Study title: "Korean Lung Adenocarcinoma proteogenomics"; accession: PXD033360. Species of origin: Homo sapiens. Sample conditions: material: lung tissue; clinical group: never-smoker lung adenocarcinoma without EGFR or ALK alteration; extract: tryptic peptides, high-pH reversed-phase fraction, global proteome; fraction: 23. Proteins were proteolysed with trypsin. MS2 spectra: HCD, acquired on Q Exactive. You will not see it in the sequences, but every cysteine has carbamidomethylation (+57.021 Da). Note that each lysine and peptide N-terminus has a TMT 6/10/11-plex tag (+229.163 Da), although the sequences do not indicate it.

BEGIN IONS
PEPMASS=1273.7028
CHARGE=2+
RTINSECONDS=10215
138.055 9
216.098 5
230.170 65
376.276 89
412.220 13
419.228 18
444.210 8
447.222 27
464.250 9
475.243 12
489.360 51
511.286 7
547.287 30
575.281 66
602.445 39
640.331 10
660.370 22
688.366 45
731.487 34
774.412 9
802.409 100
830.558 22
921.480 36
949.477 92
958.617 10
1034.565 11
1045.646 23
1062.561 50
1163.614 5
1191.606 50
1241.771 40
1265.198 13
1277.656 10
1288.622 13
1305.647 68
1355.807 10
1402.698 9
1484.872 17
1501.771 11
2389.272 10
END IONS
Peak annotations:
376.28 → y1+ +K
489.36 → y2+ +L
602.45 → y3+ +I
731.49 → y4+ +E
830.56 → y5+ +V
958.62 → y6+ +Q
1045.65 → y7+ +S
1241.77 → y9+ +PV
1355.81 → y10+ +N
447.22 → b2+ +GC
575.28 → b3+ +Q
688.37 → b4+ +L
802.41 → b5+ +N
949.48 → b6+ +F
1062.56 → b7+ +I
1191.61 → b8+ +E
1305.65 → b9+ +N
1402.70 → b10+ +P
1501.77 → b11+ +V
1288.62 → b9-NH3+
419.23 → a2+
547.29 → a3+
660.37 → a4+
774.41 → a5+
921.48 → a6+
1034.57 → a7+
1163.61 → a8+
1277.66 → a9+
1265.20 → precursor-NH3++
216.10 → internal SQ
412.22 → internal PVSQ
444.21 → internal SQVE
511.29 → internal PVSQV
640.33 → internal PVSQVE
230.17 → intact tag
Sequence: GCQLNFIENPVSQVEILK
Match confidence: 99%
Modifications: only the fixed ones
Molecular formula: C108[13C]8H190N26[15N]2O33S
Intensity explained: 95%
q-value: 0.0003
Organism: Homo sapiens
Precursor neutral mass: 2545.391 Da